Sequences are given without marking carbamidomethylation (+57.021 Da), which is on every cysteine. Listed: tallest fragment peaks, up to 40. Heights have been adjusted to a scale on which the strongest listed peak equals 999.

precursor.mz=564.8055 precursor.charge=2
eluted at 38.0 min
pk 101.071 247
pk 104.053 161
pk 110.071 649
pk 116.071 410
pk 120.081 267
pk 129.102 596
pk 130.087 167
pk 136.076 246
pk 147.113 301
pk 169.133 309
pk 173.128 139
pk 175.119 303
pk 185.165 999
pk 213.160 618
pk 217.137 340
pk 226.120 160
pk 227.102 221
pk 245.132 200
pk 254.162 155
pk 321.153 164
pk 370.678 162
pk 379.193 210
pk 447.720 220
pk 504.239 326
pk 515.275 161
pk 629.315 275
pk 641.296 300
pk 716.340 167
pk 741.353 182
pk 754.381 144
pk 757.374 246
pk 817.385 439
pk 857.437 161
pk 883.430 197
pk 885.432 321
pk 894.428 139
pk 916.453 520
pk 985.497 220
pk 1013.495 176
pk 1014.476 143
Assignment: VIVTMEHTAK
Confidence: 99%
Lower-ranked matches: n/a
Modifications: none; Elemental formula: C49H85N13O15S; Precursor error: -3.9 ppm; Matched intensity: 42%; Bond coverage: 5 of 9; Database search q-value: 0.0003; Protein match: Uncharacterized protein (DPMN_089938, A0A9D4KX91); Residues: 201-210; Observed mass: 1127.596 Da; Stretches of unproven order: M5-A9
Peak assignments: 104.053 imm. M, 110.071 imm. H, 129.102 y1-H2O, 130.087 y1-NH3, 147.113 y1, 185.165 a2, 213.160 b2, 515.275 y9++, 716.340 y6, 817.385 y7, 916.453 y8
Likely interfering peptide: LMELHGEGGGK/2 at m/z 564.28, with 245.132 b2, 504.239 y6, 641.296 y7, 754.381 y8, 883.430 y9

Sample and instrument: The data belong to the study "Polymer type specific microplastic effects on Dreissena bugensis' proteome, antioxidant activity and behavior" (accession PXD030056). Organism: Dreissena rostriformis bugensis. The sample: material: digestive gland. The sample was digested using trypsin. Measured on Q Exactive HF-X.